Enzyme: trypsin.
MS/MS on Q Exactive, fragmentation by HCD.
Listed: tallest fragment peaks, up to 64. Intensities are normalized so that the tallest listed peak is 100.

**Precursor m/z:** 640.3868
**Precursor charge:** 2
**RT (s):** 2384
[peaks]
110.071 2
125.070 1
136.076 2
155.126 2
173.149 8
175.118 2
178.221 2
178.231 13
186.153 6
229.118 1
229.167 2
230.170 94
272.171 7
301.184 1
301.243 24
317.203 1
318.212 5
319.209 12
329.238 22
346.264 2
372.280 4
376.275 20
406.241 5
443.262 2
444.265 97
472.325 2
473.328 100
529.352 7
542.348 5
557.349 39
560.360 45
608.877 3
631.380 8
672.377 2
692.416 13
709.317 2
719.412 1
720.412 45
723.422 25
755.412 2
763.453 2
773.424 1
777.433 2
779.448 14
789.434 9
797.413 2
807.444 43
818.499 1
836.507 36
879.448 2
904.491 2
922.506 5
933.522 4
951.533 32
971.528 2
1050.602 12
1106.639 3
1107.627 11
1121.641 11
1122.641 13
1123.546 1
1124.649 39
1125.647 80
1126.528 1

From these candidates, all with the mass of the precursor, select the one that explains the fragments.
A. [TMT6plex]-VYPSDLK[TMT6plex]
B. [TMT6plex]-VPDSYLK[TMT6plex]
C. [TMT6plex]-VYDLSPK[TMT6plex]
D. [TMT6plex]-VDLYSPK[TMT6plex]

[TMT6plex]-VDLYSPK[TMT6plex], option D. Looking at matched b and y ions, we get 4 for A, 4 for B, 8 for C and 12 for D.

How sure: 99%
Fragment assignments: 136.08 (imm(Y)), 229.12 (internal DL), 230.17 (whole tag), 301.24 (a1), 329.24 (b1), 376.28 (y1), 444.27 (b2), 473.33 (y2), 529.35 (a3), 542.35 (y3-H2O), 557.35 (b3), 560.36 (y3), 631.38 (precursor-H2O²⁺), 692.42 (a4), 720.41 (b4), 723.42 (y4), 779.45 (a5), 789.43 (b5-H2O), 807.44 (b5), 818.50 (y5-H2O), 836.51 (y5), 904.49 (b6), 933.52 (y6-H2O), 951.53 (y6)